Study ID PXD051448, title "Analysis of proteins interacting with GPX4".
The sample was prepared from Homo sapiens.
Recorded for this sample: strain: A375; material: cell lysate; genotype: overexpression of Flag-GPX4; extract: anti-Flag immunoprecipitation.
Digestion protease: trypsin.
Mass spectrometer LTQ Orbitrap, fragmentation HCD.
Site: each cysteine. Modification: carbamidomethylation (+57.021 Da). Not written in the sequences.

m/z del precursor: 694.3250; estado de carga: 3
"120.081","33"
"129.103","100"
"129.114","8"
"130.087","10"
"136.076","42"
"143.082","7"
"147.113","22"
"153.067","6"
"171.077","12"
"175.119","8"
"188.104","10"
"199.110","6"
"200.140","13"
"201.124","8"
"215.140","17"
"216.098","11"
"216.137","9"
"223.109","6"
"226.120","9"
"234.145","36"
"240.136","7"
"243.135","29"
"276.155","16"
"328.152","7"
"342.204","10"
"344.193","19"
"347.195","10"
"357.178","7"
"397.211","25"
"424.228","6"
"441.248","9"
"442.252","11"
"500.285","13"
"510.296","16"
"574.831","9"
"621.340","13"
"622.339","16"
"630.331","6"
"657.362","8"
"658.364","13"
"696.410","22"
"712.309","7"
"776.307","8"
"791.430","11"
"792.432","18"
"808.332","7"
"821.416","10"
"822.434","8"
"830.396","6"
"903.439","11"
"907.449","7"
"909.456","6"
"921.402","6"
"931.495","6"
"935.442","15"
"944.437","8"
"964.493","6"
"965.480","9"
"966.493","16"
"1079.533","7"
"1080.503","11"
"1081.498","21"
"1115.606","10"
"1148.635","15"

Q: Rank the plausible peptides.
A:
  KNTPPTM[Oxidation]DTDGSYFLYSK (confident, 98%)

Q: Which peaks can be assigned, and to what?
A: 120.08 imm(F) | 129.10 y1-H2O+ | 130.09 y1-NH3+ | 136.08 imm(Y) | 147.11 y1+ | 199.11 y3++ | 216.14 y2-H2O+ | 226.12 b2-NH3+ | 234.15 y2+ | 344.19 b3+ | 397.21 y3+ | 424.23 b4-NH3+ | 441.25 b4+ | 510.30 y4+ | 621.34 b6-H2O+ | 657.36 y5+ | 907.45 y7+ | 964.49 y8+

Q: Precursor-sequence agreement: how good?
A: The computed m/z is 694.3226; the error is therefore +3.5 ppm.

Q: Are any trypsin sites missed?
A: The number of missed sites is 1: after K1.

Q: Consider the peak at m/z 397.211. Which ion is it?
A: It is y3+ at m/z 397.211: the last 3 residues (YSK), charge 1+.

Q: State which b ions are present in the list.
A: b3 and b4.